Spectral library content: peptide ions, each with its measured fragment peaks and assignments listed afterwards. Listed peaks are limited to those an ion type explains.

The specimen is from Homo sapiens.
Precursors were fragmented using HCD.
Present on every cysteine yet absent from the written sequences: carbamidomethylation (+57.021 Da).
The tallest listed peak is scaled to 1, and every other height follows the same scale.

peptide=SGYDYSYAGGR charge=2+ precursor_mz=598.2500
'117.066','0.03' a2
'136.075','1.00' imm Y
'145.061','0.05' b2
'175.119','0.05' y1
'251.102','0.11' internal YS
'279.097','0.10' internal YD
'289.161','0.07' y3
'308.122','0.07' b3
'336.117','0.03' internal GYD
'343.171','0.03' y4-NH3
'360.197','0.11' y4
'423.147','0.09' b4
'523.260','0.15' y5
'610.292','0.36' y6
'773.354','0.32' y7
'870.378','0.02' y8-H2O
'888.382','0.38' y8
'1051.445','0.04' y9
Estimated confidence: 99%

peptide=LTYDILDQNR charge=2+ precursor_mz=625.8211
'136.076','0.64' imm Y
'175.119','0.12' y1
'187.144','0.42' a2
'197.128','0.12' b2-H2O
'199.180','0.05' internal IL-CO
'201.123','0.05' internal DI-CO
'215.139','0.31' b2
'227.174','0.02' internal IL
'229.118','0.05' internal DI
'237.123','0.18' internal TY-CO
'244.092','0.02' internal DQ
'251.102','0.08' internal YD-CO
'265.118','0.05' internal TY
'272.135','0.06' y2-NH3
'279.097','0.20' internal YD
'289.161','0.09' y2
'342.201','0.03' internal DIL
'360.192','0.07' b3-H2O
'362.134','0.02' internal TYD-H2O
'380.144','0.23' internal TYD
'392.182','0.10' internal YDI
'399.209','0.10' y3-H2O
'400.192','0.12' y3-NH3
'417.220','0.73' y3
'465.234','0.02' a4
'475.219','0.09' b4-H2O
'493.229','0.17' b4
'515.225','0.03' y4-NH3
'532.247','0.63' y4
'588.306','0.04' b5-H2O
'606.310','0.02' b5
'628.307','0.07' y5-NH3
'645.330','1.00' y5
'741.391','0.02' y6-NH3
'758.415','0.65' y6
'856.415','0.04' y7-NH3
'873.443','0.44' y7
'1036.504','0.45' y8
'1137.557','0.06' y9
Estimated confidence: 99%

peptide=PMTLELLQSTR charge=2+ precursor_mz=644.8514
'175.117','0.12' y1
'187.144','0.09' internal TL-CO
'199.180','0.11' internal LL-CO
'201.106','0.56' a2
'215.139','0.07' internal TL
'227.175','0.08' internal LL
'229.100','0.30' b2
'233.094','0.05' internal MT
'242.149','0.05' internal LQ
'312.137','0.10' b3-H2O
'330.148','0.31' b3
'344.180','0.06' internal TLE
'363.198','0.08' y3
'415.237','0.06' a4
'443.231','0.05' b4
'491.257','0.11' y4
'572.275','0.05' b5
'604.341','0.26' y5
'635.845','0.05' prec-H2O++
'717.424','0.34' y6
'846.467','0.58' y7
'959.551','0.32' y8
'1042.592','0.08' y9-H2O
'1060.599','1.00' y9
'1173.625','0.07' y10-H2O
'1191.639','0.44' y10
Estimated confidence: 99%